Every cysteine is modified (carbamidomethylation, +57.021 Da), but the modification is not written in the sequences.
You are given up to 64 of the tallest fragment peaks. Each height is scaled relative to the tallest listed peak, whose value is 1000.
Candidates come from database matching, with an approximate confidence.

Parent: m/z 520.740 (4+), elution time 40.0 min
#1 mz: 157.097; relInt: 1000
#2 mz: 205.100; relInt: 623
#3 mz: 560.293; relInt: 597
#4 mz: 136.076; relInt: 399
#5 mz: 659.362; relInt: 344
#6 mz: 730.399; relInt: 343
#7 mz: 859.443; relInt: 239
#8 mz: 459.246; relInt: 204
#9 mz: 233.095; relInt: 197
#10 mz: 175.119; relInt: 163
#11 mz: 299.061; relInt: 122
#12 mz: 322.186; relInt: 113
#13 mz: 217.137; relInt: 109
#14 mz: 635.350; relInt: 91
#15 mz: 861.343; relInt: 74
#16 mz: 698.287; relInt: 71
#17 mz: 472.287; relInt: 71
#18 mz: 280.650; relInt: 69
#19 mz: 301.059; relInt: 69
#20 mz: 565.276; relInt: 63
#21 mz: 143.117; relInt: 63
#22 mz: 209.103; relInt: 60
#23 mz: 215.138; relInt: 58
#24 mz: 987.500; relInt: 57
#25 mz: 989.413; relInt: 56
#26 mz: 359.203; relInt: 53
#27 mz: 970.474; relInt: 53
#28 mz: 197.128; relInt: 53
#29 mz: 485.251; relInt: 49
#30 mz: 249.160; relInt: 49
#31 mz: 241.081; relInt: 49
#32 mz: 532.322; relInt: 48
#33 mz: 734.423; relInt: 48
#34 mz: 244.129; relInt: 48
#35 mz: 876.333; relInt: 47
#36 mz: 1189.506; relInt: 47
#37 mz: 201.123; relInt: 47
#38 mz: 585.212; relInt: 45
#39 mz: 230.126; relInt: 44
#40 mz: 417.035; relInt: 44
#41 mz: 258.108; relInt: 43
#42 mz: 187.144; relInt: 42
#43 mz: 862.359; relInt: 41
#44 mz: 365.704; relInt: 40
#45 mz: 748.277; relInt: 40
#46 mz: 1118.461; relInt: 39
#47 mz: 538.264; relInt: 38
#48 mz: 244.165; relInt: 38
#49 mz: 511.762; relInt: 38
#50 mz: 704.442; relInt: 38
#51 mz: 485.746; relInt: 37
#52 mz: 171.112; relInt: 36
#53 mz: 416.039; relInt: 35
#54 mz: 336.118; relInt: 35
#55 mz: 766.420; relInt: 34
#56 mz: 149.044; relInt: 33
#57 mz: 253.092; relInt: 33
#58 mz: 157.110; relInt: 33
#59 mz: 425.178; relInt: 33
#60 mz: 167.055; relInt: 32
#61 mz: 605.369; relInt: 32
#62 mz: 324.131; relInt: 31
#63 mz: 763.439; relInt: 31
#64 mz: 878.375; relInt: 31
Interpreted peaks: y1 +R (175.119), y2 +F (322.186), y3 +H (459.246), y3++ (230.126), y4 +T (560.293), y4++ (280.650), y5 +V (659.362), y6 +A (730.399), y6++ (365.704), y7 +E (859.443), y8 +Q (987.500), b2 +TM (233.095), y8-NH3 (970.474), y8-H2O++ (485.251), a2 (205.100), internal AV-CO (143.117), internal AV (171.112), internal LT-CO (187.144), internal LT-H2O (197.128), internal VT (201.123), internal AH (209.103), internal LT (215.138), internal HD (253.092), internal QE (258.108), internal AHD (324.131), internal TAHD (425.178), immonium Y (136.076)
Ranking: {"TMLTAHDCYQEAVTHFR": 0.99}
Elemental formula: C89H134N26O28S2 | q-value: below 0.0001 | Taxon: Mus musculus | Neutral mass: 2078.931 Da | Order taken from the database: T1-M2, L3-Y9

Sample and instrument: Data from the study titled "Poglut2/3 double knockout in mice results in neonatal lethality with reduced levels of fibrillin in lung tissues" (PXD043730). Origin (species): Mus musculus. Proteolysis was carried out with trypsin. Instrument = Q Exactive; fragmentation = HCD.